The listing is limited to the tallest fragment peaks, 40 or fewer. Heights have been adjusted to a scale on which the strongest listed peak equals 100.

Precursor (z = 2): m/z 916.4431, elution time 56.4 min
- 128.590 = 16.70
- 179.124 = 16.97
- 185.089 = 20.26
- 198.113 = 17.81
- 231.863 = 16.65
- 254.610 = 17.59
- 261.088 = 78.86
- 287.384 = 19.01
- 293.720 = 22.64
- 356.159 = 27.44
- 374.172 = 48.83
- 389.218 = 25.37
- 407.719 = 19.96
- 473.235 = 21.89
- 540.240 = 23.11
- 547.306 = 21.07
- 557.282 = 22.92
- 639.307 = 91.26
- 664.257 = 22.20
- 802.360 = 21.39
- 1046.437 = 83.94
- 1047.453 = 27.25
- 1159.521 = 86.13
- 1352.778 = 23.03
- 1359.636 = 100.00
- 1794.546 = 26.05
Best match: EMLVSILDEYPSEVAH (highly likely, 90%)
Mods: none
Calculated monoisotopic mass: 1830.8710 Da
Bonds covered: 7 of 15
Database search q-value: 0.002
Precursor neutral mass: 1830.872 Da
Order taken from the database: E1-M2, S5-I6, D8-E9, P11-H16
Fragment ions: y12+ 1359.64, y6+ 639.31, y10+ 1159.52, y9+ 1046.44, b2+ 261.09, b3+ 374.17, b3-H2O+ 356.16, b4+ 473.24, y7+ 802.36, internal PS 185.09

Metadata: Venom (10 µg) reduced, alkylated, digested with trypsin/Glu-C/chymotrypsin at high and low ratios (MELD), pooled; nanoLC (HSS T3 C18) on Q Exactive Plus, positive mode, Top12 DDA. Sample conditions: organism: Tityus metuendus; material: crude soluble venom; extract: multi-enzymatic limited digestion (trypsin, Glu-C, chymotrypsin); method: nanoLC-MS/MS, Q Exactive Plus, positive mode, DDA Top12. Which fragmentation method? HCD.